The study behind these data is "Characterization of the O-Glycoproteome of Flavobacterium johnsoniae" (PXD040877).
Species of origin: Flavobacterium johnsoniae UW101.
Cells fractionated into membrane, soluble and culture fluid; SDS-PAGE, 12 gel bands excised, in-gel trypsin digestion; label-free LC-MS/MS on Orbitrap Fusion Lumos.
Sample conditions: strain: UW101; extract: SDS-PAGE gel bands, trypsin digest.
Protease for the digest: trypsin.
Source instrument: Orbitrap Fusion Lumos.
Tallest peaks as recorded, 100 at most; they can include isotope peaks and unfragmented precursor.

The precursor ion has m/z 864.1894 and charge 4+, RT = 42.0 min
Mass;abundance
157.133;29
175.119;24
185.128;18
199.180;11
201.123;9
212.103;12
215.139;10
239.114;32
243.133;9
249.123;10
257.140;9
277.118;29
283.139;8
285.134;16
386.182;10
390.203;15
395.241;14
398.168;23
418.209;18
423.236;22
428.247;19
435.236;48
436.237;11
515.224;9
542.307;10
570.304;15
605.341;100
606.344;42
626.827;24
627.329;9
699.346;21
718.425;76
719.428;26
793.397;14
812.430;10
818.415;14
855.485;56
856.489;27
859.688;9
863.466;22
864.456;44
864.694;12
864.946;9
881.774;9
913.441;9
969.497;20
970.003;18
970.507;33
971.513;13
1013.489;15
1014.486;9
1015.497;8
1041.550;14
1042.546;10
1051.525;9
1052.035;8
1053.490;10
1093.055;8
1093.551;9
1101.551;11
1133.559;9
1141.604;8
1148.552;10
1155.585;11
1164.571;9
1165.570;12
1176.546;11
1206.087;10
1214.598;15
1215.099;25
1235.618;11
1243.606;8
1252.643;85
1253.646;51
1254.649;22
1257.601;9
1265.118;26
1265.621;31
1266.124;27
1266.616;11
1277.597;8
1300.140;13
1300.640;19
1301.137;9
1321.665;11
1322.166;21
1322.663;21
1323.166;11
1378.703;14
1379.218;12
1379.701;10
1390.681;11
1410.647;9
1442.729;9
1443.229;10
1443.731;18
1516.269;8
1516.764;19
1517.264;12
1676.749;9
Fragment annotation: y1 +R at 175.119 | y3 +PY at 435.236 | y5 +GI at 605.341 | y6 +L at 718.425 | y7 +H at 855.485 | y7++ at 428.247 | y8 +D at 970.507 | y9 +A at 1041.550 | y10 +N at 1155.585 | y11 +P at 1252.643 | y11++ at 626.827 | y13 +YT at 1516.764 | y20++ at 1214.598 | y21++ +T at 1265.118 | y22++ +L at 1321.665 | y24++ +EL at 1442.729 | y25++ +F at 1516.269 | b2 +AI at 185.128 | b4 +TH at 423.236 | b5 +F at 570.304 | b6 +E at 699.346 | b7 +L at 812.430 | b16++ at 969.497 | b18++ +YT at 1101.551 | b22++ at 1300.140 | y3-NH3 at 418.209 | y11-NH3 at 1235.618 | y20-NH3++ at 1206.087 | a2 at 157.133 | a4 at 395.241 | a5 at 542.307 | parent-H2O++++ at 859.688 | internal PN at 212.103 | internal IT at 215.139 | internal TH at 239.114 | internal EL at 243.133 | internal FE-CO at 249.123 | internal HF-CO at 257.140 | internal FE at 277.118 | internal PNA at 283.139 | internal HF at 285.134 | internal THF at 386.182 | internal FEL at 390.203 | internal PNAD at 398.168 | internal THFE at 515.224 | y3 M+1 at 436.237 | y5 M+1 at 606.344 | y11++ M+1 at 627.329 | y6 M+1 at 719.428 | y7 M+1 at 856.489 | b16++ M+1 at 970.003 | y8 M+1 at 971.513 | y9 M+1 at 1042.546 | y20++ M+1 at 1215.099 | y11 M+1 at 1253.646 | y11 M+2 at 1254.649 | y21++ M+1 at 1265.621 | y21++ M+2 at 1266.124 | y21++ M+3 at 1266.616 | b22++ M+1 at 1300.640 | b22++ M+2 at 1301.137 | y22++ M+1 at 1322.166 | y22++ M+2 at 1322.663 | y22++ M+3 at 1323.166 | y24++ M+1 at 1443.229 | y24++ M+2 at 1443.731
Assignment: AITHFELLTYFARPYNYTPNADHLGIPYR [secure]
PTMs: none; Elemental formula: C163H233N41O43; Monoisotopic mass: 3452.7306 Da; Error: -0.6 ppm; Matched intensity: 79%; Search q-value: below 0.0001; Organism: Flavobacterium johnsoniae; Measured neutral mass: 3452.728 Da; Order not fixed by the main ion series: A1-I2, T3-H4, Y10-N16, Y17-T18, G25-I26, P27-Y28